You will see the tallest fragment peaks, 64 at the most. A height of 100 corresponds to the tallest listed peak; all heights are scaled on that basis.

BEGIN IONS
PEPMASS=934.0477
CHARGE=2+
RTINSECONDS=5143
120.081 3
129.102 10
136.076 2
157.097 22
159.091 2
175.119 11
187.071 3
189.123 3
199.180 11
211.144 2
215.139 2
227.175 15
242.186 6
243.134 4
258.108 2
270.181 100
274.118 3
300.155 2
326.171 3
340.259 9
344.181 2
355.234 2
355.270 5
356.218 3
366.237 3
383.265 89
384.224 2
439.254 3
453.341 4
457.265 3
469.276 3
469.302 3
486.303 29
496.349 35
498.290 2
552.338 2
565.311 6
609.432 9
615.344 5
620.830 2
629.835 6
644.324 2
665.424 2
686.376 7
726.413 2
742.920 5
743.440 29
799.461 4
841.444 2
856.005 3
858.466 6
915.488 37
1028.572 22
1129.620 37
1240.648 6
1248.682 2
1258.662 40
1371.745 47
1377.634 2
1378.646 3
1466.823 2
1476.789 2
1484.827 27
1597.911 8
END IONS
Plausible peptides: {"[Carbamyl]-LLLLLETLGDKEPTIR": "confident"}
Modifications: carbamylation on the N-terminus; Explained intensity: 93%; Cleavages seen: 13 of 15; Taxon: Homo sapiens; Observed mass: 1866.081 Da
Labelled peaks:
175.119  y1 +R
486.303  y4 +PTI
615.344  y5 +E
743.440  y6 +K
858.466  y7 +D
915.488  y8 +G
1028.572  y9 +L
1129.620  y10 +T
565.311  y10++
1258.662  y11 +E
629.835  y11++
1371.745  y12 +L
686.376  y12++
1484.827  y13 +L
742.920  y13++
1597.911  y14 +L
799.461  y14++
856.005  y15++ +L
157.097  b1 +[Carbamyl]-L
270.181  b2 +L
383.265  b3 +L
496.349  b4 +L
609.432  b5 +L
469.276  y4-NH3
726.413  y6-NH3
841.444  y7-NH3
1240.648  y11-H2O
620.830  y11-H2O++
1466.823  y13-H2O
129.102  a1
242.186  a2
355.270  a3
199.180  internal LL-CO
215.139  internal TL
227.175  internal LL
243.134  internal LE
326.171  internal LET-H2O
340.259  internal LLL
344.181  internal LET
356.218  internal LLE
453.341  internal LLLL
457.265  internal LLET
469.302  internal LLLE

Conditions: The sample was taken from Homo sapiens. The sample: clinical group: histologically normal; time: adult; material: monocytes; extract: basic reversed-phase peptide fractionation; method: basic reversed-phase fractionation, LTQ Orbitrap Elite; fraction: 06. Acquired with HCD fragmentation.